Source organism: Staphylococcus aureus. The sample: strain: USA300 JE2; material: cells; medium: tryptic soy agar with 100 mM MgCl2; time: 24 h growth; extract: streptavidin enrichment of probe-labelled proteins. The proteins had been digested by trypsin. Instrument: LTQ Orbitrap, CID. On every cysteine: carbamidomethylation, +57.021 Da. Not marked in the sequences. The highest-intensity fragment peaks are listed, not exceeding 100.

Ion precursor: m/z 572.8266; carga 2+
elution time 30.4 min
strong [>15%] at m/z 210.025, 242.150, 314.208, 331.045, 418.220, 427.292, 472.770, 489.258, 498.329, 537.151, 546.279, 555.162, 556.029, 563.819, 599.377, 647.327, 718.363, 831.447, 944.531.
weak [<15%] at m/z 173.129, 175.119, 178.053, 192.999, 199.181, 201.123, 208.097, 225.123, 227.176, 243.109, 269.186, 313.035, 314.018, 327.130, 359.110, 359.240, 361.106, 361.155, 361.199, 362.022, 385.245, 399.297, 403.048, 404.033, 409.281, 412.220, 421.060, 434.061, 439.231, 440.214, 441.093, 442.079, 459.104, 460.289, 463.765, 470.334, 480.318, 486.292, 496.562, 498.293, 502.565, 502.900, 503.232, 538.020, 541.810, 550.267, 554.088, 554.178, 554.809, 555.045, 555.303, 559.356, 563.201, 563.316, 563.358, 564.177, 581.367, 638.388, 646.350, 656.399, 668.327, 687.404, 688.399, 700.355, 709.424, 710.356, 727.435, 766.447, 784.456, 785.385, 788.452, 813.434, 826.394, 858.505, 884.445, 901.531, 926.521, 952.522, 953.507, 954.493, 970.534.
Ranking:
  TVIIATGAGWR (prob. 99%)
PTMs: none
Formula: C52H85N15O14
Calculated mass: 1143.6400 Da
Precursor error: -1.2 ppm
Backbone bonds with an ion: 9 of 10
Protein's organism: Staphylococcus aureus
Order not fixed by the main ion series: T1-V2
Fragment assignments:
a(2)	173.129
y(1)	175.119
int. II-CO	199.181
b(2)	201.123
int. II	227.176
b(3)	314.208
y(2)	361.199
a(4)	399.297
b(4)-H2O	409.281
y(3)	418.220
b(4)	427.292
y(9)-H2O(2+)	463.765
a(5)	470.334
y(9)(2+)	472.770
b(5)-H2O	480.318
y(4)	489.258
b(5)	498.329
y(5)	546.279
prec-H2O(2+)	563.819
b(6)-H2O	581.367
b(6)	599.377
b(7)-H2O	638.388
y(6)	647.327
b(7)	656.399
y(7)-H2O	700.355
b(8)-H2O	709.424
y(7)	718.363
b(8)	727.435
b(9)-H2O	766.447
b(9)	784.456
y(8)-H2O	813.434
y(8)	831.447
y(9)-H2O	926.521
y(9)	944.531
b(10)-H2O	952.522
b(10)	970.534